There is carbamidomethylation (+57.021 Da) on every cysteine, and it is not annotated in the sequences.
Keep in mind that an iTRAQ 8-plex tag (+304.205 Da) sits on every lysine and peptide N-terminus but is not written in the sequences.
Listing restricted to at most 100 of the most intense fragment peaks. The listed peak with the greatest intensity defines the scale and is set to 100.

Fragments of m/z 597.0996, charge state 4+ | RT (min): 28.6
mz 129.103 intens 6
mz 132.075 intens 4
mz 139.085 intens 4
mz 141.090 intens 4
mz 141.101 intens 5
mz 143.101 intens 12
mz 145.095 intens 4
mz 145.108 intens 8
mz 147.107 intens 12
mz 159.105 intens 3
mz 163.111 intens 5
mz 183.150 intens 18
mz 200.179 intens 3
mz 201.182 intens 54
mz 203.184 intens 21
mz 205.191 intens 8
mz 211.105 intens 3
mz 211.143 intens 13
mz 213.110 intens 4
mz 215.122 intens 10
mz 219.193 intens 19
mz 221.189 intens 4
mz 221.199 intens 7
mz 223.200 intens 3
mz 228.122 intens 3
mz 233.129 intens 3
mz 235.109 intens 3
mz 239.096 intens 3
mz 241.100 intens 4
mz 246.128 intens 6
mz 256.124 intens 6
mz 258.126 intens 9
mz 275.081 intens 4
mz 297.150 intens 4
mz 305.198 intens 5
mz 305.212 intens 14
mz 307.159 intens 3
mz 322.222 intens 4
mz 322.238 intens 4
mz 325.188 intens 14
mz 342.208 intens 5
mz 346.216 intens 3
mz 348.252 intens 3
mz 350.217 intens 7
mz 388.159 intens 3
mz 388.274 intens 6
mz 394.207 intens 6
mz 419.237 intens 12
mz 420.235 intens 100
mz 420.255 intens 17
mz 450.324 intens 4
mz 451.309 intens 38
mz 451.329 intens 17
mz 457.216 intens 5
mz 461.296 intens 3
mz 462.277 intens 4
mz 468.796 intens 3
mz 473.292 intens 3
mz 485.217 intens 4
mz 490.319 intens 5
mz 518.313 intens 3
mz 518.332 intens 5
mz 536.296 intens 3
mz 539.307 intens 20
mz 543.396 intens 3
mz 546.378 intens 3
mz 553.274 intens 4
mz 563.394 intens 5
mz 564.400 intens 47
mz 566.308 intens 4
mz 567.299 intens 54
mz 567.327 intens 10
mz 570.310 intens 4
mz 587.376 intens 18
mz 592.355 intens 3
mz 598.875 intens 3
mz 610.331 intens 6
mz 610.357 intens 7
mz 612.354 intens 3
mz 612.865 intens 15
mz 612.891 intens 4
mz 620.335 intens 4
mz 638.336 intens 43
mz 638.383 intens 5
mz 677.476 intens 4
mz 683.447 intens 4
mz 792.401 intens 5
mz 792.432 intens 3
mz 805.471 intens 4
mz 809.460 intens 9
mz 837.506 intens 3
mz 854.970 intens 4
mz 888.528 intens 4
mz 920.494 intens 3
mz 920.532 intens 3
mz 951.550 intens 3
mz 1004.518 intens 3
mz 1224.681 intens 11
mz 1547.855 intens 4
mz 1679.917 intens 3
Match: DFAPGKPLNCIIK
Estimated probability: 0.99
Mods: only the fixed ones | Formula: C88[13C]21H181N26[15N]3O27S | Calculated monoisotopic mass: 2384.4018 Da | Intensity explained: 41% | Bonds covered: 10 of 12 | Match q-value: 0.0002 | From protein: Aconitate hydratase, mitochondrial (Aco2, Q9ER34) | Residues: 731-743
Peak annotations: b_1 420.235; b_2 567.299; y_2 564.400; b_3 638.336; y_1 451.309; a_2 539.307; internal-PGK 587.376; b_6^2 612.865; intact tag 305.212; a_3 610.357; b_10^2 854.970; y_3 677.476; b_3-18 620.335; b_5 792.432; internal-LNC 388.159; y_5 951.550; y_4 837.506

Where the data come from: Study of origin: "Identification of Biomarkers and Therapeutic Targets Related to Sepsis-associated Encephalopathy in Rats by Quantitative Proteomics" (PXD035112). This sample is of Rattus norvegicus origin. Recorded for this sample: strain: Sprague-Dawley; material: whole brain tissue; time: 24 h after surgery; mixed groups: cecal ligation and puncture sepsis and sham surgery. The protease used was trypsin. Tandem mass spectra were obtained on TripleTOF 5600.